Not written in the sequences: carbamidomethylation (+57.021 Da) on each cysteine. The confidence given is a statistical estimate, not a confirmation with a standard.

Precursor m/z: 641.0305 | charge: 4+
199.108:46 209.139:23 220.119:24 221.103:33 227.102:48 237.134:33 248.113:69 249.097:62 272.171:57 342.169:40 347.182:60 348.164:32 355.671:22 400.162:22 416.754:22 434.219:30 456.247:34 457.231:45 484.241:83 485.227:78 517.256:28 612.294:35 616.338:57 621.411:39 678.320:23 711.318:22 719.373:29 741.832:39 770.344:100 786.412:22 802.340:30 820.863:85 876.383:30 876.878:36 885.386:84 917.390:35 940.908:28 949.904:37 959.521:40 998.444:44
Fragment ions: y3 at 434.219 | y13++ at 802.340 | y15++ at 917.390 | y4-CH4SO at 517.256 | y13-CH4SO++ at 770.344 | y15-CH4SO++ at 885.386 | b2-H2O at 248.113 | b2-NH3 at 249.097 | b3-H2O at 347.182 | b3-NH3 at 348.164 | b4-H2O at 484.241 | b4-NH3 at 485.227 | b6-NH3 at 711.318 | b6-H2O++ at 355.671 | b9-NH3 at 998.444
Candidates, best first: {"QHVHPEETGGSDRYCNLM[Oxidation]MQR": 0.55}

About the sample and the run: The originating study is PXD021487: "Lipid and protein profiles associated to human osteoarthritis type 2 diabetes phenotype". The origin of the sample is Homo sapiens. Sample conditions: material: cartilage tissue; clinical group: osteoarthritis; extract: tryptic peptide digest. The peptides result from digestion with trypsin. MS2 spectra: HCD, acquired on Q Exactive.